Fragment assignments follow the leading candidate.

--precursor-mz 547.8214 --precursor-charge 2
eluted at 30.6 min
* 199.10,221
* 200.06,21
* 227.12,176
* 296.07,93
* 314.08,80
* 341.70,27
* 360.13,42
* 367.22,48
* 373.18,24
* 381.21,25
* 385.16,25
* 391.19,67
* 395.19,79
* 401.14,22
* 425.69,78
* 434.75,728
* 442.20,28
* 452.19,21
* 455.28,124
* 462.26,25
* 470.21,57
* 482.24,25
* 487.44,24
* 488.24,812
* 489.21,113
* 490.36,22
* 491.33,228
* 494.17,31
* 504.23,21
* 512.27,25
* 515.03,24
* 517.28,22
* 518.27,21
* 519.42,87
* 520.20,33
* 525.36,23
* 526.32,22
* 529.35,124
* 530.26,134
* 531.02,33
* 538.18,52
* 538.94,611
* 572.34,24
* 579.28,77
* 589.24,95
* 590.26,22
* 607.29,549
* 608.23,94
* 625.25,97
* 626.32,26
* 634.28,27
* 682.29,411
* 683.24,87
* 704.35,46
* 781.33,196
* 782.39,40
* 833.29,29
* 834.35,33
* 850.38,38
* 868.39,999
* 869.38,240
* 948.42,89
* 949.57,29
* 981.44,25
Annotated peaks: 199.10 a2, 227.12 b2, 296.07 b3-H2O, 314.08 b3, 341.70 y6²⁺, 373.18 y3-H2O, 385.16 a4, 391.19 y3, 395.19 b4-H2O, 434.75 y8²⁺, 442.20 a5, 452.19 b5-H2O, 488.24 y4, 489.21 y4+i, 491.33 y9²⁺, 538.94 precursor-H2O²⁺, 579.28 a6, 589.24 b6-H2O, 590.26 b6-H2O+i, 607.29 b6, 625.25 y5, 626.32 y5+i, 682.29 y6, 683.24 y6+i, 704.35 b7, 781.33 y7, 782.39 y7+i, 850.38 y8-H2O, 868.39 y8, 869.38 y8+i, 948.42 b9, 949.57 b9+i, 981.44 y9
Top candidate: LLSVGHPPFK
Match probability: 0.99
Other candidates: none in contention
Modifications: none
Explained intensity: 82%
Bonds covered: 8 of 9
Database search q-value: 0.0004
Precursor neutral mass: 1093.628 Da

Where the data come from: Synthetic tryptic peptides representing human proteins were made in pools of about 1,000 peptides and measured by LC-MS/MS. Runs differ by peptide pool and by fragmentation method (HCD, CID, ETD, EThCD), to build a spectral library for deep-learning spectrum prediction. Sample details: run type: standard; material: synthetic tryptic peptide pool. Peptides were fragmented with CID and the spectra were recorded on Orbitrap Fusion ETD. MS2 resolution: low (0.5 m/z tolerance). Sample: chemically synthesised peptides.